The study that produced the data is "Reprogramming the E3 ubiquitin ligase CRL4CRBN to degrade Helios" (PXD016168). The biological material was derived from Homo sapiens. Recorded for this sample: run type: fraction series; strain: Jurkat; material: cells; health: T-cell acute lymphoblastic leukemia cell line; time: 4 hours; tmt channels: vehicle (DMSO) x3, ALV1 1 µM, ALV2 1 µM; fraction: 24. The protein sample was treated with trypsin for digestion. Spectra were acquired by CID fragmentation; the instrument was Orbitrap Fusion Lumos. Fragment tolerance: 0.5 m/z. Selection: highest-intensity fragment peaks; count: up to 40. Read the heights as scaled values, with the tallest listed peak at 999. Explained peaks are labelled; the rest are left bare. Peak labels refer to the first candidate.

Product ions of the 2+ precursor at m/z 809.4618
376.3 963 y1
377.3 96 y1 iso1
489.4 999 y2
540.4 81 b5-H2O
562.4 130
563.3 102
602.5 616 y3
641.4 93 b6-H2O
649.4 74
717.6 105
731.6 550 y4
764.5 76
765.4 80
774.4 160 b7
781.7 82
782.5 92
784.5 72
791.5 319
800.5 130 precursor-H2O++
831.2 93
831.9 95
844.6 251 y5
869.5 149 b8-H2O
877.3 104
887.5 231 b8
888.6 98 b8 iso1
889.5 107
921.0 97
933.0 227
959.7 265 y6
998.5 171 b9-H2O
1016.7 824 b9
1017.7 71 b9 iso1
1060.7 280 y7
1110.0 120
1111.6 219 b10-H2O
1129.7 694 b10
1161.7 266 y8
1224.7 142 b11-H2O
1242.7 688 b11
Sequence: VDELTTDLEILK(tmt), 99%
Monoisotopic mass: 1616.9076 Da
Matched intensity: 80%
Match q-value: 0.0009
Source protein: Dynactin subunit 1 (DCTN1, Q14203)
Protein's organism: Homo sapiens
Neutral mass: 1616.909 Da